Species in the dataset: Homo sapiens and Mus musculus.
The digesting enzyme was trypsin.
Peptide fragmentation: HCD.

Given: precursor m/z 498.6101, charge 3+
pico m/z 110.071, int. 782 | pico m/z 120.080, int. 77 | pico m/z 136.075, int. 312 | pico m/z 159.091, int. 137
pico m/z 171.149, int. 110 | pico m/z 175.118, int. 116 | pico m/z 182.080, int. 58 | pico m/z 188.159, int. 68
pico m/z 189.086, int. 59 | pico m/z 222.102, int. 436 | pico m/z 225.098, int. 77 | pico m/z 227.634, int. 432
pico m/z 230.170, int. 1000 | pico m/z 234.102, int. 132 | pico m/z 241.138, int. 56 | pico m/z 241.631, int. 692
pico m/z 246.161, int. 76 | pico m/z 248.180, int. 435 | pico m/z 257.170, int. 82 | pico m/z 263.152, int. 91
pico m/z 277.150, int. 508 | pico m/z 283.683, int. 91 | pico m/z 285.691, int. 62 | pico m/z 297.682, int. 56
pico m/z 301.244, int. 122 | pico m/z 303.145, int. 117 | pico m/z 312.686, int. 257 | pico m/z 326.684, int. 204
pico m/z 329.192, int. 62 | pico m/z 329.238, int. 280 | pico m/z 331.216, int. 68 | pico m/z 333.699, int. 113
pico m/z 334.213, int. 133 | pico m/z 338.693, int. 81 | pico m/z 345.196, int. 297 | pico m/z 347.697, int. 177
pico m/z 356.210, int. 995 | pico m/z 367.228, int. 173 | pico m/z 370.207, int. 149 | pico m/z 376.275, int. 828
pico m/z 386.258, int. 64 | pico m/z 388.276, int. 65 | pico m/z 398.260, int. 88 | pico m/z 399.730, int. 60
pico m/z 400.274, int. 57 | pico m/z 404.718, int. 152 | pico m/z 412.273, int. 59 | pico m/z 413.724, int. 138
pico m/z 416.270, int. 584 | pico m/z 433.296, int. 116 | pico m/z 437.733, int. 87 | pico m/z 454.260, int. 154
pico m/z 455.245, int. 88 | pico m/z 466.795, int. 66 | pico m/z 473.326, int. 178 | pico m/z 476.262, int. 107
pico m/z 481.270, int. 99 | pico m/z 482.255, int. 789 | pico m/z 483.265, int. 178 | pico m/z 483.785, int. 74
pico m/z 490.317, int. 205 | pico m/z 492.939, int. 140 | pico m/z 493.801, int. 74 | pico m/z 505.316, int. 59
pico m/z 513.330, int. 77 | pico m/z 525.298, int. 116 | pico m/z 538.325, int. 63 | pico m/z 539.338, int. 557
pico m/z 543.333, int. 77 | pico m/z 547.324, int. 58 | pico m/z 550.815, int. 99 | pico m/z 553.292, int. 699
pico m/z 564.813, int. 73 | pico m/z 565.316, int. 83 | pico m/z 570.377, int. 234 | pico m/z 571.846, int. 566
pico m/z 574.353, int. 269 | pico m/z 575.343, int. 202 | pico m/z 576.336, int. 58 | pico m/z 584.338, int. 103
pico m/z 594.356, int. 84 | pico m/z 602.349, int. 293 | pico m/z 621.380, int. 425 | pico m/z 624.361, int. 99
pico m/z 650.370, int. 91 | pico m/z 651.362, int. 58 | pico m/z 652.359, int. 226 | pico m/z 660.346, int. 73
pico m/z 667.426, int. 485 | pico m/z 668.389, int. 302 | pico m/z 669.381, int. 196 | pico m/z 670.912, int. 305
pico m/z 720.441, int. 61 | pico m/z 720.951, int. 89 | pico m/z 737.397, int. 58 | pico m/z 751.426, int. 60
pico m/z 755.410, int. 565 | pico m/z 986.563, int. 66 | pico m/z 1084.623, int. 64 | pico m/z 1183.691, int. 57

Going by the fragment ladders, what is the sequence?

Precursor (3+) at m/z 498.6101: neutral mass 1492.808 Da.

The y ladder begins at 19.018 (water plus a proton) and is read from the C-terminus:
y1 376.275: +357.257 = K(+229.16)
y2 539.338: +163.063 = Y
y4 755.410: +216.072 = possibly D + T, or E + S
From the last y ion to the whole peptide (MH+): 738.41 = a gap that this step does not resolve

Here is the b series, read from the N-terminus and starting from a proton (1.007):
b1 329.238: +328.231 = V with the terminal +229.16
b2 416.270: +87.032 = S
b3 602.349: +186.079 = W

From b 602.349, y 755.410 and the neutral mass: 137.06 = H

Result: (+229.16)-VSWH[216.072]YK(+229.16), incomplete where a mass is shown.

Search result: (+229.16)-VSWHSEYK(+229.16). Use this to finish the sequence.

The gap of 216.072 is SE, calculated 216.075.
The whole peptide comes to 1492.808 Da, against 1492.808 measured.

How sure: very strong, 99%
Matched peaks: y1 at 376.275 | y2 at 539.338 | y4 at 755.410 | b1 at 329.238 | b2 at 416.270 | b3 at 602.349 | b4++ at 370.207 | b5++ at 413.724 | y3-H2O at 650.370 | y4-H2O at 737.397 | y5-H2O++ at 437.733 | b2-H2O at 398.260 | b3-H2O at 584.338 | b5-H2O++ at 404.718 | a1 at 301.244 | a2 at 388.276 | a3 at 574.353 | precursor-NH3+++ at 492.939 | immonium H at 110.071 | immonium Y at 136.075 | immonium W at 159.091 | cleaved tag at 230.170
Further peaks fit a co-eluting peptide: (+229.16)-DHAVVVGVYRPPPK(+229.16) [z=4] - y2 at 473.326 | b2 at 482.255 | b3 at 553.292 | y3 at 570.377 | b4 at 652.359 | b5 at 751.426